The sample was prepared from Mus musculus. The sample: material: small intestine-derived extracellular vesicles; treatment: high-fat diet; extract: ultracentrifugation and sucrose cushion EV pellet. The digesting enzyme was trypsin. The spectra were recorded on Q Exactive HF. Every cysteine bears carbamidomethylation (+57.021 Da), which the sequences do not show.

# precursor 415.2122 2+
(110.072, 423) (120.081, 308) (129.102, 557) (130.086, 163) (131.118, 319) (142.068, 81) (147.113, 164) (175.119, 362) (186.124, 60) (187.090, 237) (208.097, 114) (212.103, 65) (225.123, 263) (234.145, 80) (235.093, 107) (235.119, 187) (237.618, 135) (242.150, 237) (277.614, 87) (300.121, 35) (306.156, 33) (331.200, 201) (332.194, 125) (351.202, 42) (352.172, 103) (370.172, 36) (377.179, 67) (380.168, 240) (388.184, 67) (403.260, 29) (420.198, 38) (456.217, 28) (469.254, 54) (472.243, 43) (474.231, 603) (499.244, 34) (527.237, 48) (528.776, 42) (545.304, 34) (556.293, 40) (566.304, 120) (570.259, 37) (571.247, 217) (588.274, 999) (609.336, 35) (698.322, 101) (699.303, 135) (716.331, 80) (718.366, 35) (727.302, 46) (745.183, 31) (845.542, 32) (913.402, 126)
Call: LQNPSDR (secure, 99%)
Calculated monoisotopic mass: 828.4090 Da; Precursor error: +1.0 ppm; Cleavages seen: 5 of 6; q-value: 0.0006; Organism: Mus musculus; Order taken from the database: S5-D6
Marked peaks: y1 (175.119) | internal-NP (212.103) | b2-NH3 (225.123) | y4 2+ (237.618) | b2 (242.150) | internal-PSD (300.121) | y3 (377.179) | y4-H2O (456.217) | y4 (474.231) | y5-H2O (570.259) | y5-NH3 (571.247) | y5 (588.274) | y6-H2O (698.322) | y6-NH3 (699.303) | y6 (716.331)